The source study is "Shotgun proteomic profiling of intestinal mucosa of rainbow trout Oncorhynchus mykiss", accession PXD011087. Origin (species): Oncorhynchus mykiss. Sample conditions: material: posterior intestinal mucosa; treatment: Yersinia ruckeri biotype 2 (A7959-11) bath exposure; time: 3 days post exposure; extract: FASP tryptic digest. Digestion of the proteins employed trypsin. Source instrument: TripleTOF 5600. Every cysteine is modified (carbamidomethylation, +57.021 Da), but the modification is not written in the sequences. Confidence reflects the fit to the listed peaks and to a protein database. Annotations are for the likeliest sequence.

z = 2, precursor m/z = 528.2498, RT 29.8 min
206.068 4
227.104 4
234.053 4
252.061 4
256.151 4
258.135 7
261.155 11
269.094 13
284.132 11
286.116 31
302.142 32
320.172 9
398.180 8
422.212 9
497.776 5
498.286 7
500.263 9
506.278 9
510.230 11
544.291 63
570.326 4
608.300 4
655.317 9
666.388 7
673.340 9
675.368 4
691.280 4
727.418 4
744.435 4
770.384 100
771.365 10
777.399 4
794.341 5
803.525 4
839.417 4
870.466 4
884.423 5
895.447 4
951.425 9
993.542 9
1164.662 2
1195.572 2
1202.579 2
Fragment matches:
m/z 261.16: y2 +NK
m/z 544.29: y4 +PW
m/z 673.34: y5 +E
m/z 770.38: y6 +P
m/z 884.42: y7 +N
m/z 286.12: b3 +NGN
m/z 655.32: y5-H2O
m/z 227.10: int PE
m/z 398.18: int PWN
Assignment: NGNPEPWNK
Confidence: 99%
Other contenders: none
PTMs: none | Elemental formula: C46H66N14O15 | Matched intensity: 51% | Precursor neutral mass: 1054.485 Da | Order not shown by the fragments: N1-G2, P6-W7, N8-K9